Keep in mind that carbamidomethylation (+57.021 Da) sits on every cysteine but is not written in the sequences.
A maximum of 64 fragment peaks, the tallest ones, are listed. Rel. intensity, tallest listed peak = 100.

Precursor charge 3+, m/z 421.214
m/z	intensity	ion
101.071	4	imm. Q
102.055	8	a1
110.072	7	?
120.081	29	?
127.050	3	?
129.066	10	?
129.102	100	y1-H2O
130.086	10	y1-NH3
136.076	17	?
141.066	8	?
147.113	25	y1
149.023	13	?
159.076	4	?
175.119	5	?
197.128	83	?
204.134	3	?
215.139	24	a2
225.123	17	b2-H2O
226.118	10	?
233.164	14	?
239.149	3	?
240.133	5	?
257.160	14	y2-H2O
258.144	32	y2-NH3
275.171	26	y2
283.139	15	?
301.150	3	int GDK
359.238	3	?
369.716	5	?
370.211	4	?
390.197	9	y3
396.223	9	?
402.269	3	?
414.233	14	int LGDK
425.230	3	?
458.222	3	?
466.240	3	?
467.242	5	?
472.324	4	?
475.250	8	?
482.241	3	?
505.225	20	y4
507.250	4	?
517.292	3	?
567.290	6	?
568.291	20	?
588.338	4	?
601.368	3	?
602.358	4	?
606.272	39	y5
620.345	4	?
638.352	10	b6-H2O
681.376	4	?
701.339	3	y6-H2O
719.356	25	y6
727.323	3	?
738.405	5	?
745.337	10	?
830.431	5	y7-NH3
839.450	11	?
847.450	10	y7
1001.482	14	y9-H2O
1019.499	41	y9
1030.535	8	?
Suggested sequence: ELGDKLTDDQK 99%
Monoisotopic mass: 1260.6198 Da
Bonds covered: 8 of 10
Protein's organism: Flavobacterium johnsoniae
Observed mass: 1260.620 Da
Residues the ladder does not order: E1-L2, G3-D4

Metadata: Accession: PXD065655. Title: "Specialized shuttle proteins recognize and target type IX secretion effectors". The sample originates from Flavobacterium johnsoniae. The sample: strain: CJ1827 (streptomycin-resistant derivative of ATCC 17061); material: cell lysate; medium: Casitone Yeast Extract (CYE); extract: anti-GFP co-immunoprecipitation after DSSO cross-linking. Digestion: trypsin. The data come from Q Exactive Plus. Peaks come from MaxQuant's processed lists, in which most multiply charged fragments are given as 1+.